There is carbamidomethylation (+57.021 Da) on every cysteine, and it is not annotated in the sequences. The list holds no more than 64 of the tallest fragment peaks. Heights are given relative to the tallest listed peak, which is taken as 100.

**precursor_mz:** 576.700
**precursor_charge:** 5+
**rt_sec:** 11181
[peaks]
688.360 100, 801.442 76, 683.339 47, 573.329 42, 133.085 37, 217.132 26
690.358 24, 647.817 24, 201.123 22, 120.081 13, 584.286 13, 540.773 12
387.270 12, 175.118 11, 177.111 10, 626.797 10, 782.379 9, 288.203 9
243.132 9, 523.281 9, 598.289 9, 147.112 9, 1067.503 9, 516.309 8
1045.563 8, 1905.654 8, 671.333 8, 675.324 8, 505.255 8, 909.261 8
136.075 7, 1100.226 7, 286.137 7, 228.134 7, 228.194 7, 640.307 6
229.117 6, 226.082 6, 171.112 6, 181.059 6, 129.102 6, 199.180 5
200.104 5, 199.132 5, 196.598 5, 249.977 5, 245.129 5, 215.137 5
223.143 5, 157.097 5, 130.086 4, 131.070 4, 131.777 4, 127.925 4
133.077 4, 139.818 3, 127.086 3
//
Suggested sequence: LGDPAEYAHLVQAIIENPFLN[+0.9840]GEVIR - 99%
Modifications: deamidation on N21
Formula: C131H203N33O40
Calculated monoisotopic mass: 2878.4865 Da
Explained intensity: 65%
Backbone bonds with an ion: 13 of 25
Species: Homo sapiens
Order not shown by the fragments: L1-G2, P4-L10, V11-Q12, I14-N17, P18-F19
Annotated peaks: 120.081 imm. F | 136.075 imm. Y | 171.112 b2 | 175.118 y1 | 200.104 int(QA) | 201.123 int(LN[+0.9840]-CO) | 215.137 int(IE-CO) | 217.132 int(PF-CO) | 228.134 int(VQ) | 229.117 int(LN[+0.9840]) | 243.132 int(IE) | 245.129 int(PF) | 286.137 b3 | 288.203 y2 | 387.270 y3 | 516.309 y4 | 523.281 y9^2 | 573.329 y5 | 647.817 b12^2 | 671.333 y6-NH3 | 683.339 b13^2 | 688.360 y6 | 801.442 y7 | 1045.563 y9 | 1067.503 b10

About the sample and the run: Biological source: Homo sapiens. Protease for the digest: trypsin. The method of fragmentation was HCD.